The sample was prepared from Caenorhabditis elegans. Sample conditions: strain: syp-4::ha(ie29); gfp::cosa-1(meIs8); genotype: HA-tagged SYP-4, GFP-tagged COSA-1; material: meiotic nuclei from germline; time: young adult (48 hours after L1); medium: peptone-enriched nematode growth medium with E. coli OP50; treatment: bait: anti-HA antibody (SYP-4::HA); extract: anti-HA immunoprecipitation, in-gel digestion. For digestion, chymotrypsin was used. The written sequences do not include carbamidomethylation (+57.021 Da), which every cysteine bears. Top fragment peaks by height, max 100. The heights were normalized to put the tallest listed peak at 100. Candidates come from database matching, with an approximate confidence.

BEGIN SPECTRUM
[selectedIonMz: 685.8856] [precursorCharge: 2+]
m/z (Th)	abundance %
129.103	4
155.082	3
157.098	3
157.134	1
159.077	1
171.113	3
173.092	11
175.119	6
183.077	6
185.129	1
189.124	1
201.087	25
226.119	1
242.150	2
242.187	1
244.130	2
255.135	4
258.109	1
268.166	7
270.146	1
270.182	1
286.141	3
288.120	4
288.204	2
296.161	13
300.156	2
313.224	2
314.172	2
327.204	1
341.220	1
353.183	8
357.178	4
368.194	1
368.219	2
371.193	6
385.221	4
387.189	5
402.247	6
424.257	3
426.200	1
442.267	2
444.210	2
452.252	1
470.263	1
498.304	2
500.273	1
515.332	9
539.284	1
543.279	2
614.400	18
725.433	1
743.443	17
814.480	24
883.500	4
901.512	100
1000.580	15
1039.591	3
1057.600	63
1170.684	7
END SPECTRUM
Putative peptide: EAIGVSAEVINLR, near certain
PTMs: none | Chemical formula: C59H103N17O20 | Calculated mass: 1369.7565 Da | Explained intensity: 91% | Backbone bonds with an ion: 11 of 12 | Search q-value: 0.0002 | From protein: Pyruvate dehydrogenase E1 component subunit beta, mitochondrial (pdhb-1, O44451) | Residues: 249-261 | Taxon: Caenorhabditis elegans | Precursor neutral mass: 1369.757 Da | Cleavage: one end was not made by the enzyme | Order not shown by the fragments: E1-A2
Peak labels:
175.119 → y1 +R
288.204 → y2 +L
402.247 → y3 +N
515.332 → y4 +I
614.400 → y5 +V
743.443 → y6 +E
814.480 → y7 +A
901.512 → y8 +S
1000.580 → y9 +V
1057.600 → y10 +G
1170.684 → y11 +I
201.087 → b2 +EA
314.172 → b3 +I
371.193 → b4 +G
470.263 → b5 +V
385.221 → y3-NH3
498.304 → y4-NH3
725.433 → y6-H2O
883.500 → y8-H2O
1039.591 → y10-H2O
183.077 → b2-H2O
296.161 → b3-H2O
353.183 → b4-H2O
452.252 → b5-H2O
539.284 → b6-H2O
173.092 → a2
442.267 → a5
129.103 → internal-GV-CO
157.098 → internal-GV
157.134 → internal-AI-CO
159.077 → internal-SA
171.113 → internal-IG
185.129 → internal-AI
226.119 → internal-GVS-H2O
242.150 → internal-AIG
244.130 → internal-GVS
270.182 → internal-IGV
288.120 → internal-SAE
300.156 → internal-AEV
327.204 → internal-VIN
341.220 → internal-INL
387.189 → internal-VSAE